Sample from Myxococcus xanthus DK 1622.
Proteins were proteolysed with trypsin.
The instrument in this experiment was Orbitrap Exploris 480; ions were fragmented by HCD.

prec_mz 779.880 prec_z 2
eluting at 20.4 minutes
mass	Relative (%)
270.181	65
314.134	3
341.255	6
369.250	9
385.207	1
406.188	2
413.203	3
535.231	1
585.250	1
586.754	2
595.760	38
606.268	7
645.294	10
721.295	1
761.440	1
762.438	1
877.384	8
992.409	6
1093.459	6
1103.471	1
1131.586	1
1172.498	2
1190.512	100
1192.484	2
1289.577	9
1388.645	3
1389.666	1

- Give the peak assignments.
  - y3, 406.188
- y4, 535.231
- y5, 606.268
- y6, 721.295
- y8, 877.384
- y9, 992.409
- y10, 1093.459
- y11, 1190.512
- y11²⁺, 595.760
- y12, 1289.577
- y12²⁺, 645.294
- y13, 1388.645
- b3, 270.181
- b4, 369.250
- y11-H2O, 1172.498
- y11-H2O²⁺, 586.754
- a4, 341.255
- internal PTD, 314.134
- internal VPTD, 413.203
- internal PTDVGD, 585.250

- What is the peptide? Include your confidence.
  {"AVVVPTDVGDAEAC[Carbamidomethyl]R": "firm"}

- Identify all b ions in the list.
  b3 and b4.